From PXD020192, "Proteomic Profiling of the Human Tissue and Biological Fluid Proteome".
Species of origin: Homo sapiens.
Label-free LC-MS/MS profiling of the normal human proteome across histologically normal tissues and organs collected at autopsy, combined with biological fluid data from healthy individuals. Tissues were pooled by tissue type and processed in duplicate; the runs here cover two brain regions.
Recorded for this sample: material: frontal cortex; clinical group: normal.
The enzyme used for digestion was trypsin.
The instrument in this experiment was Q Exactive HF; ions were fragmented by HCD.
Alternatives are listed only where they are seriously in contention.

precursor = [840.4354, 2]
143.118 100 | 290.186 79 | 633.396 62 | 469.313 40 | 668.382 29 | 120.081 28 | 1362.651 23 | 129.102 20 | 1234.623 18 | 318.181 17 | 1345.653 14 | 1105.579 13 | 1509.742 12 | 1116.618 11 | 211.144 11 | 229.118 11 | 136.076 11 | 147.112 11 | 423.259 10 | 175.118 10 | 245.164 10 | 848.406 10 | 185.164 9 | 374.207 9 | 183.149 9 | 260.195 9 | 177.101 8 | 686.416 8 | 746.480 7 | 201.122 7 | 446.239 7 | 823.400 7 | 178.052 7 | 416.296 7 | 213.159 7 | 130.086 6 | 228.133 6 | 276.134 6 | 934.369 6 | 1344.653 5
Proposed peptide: (+57.02)-LFQEDDEIPLYLK - leaning, 80%
Neutral mass: 1678.856 Da
Fragment matches: imm F 120.08 | y1-H2O+ 129.10 | y1-NH3+ 130.09 | imm Y 136.08 | a1+ 143.12 | y1+ 147.11 | internal IP-CO 183.15 | internal IP 211.14 | y2+ 260.20 | internal FQ 276.13 | a2+ 290.19 | b2+ 318.18 | internal PLY 374.21 | y3+ 423.26 | b3+ 446.24 | y5+ 633.40 | y6+ 746.48 | b7+ 934.37 | y9+ 1105.58 | y10+ 1234.62 | y11-NH3+ 1345.65 | y12+ 1509.74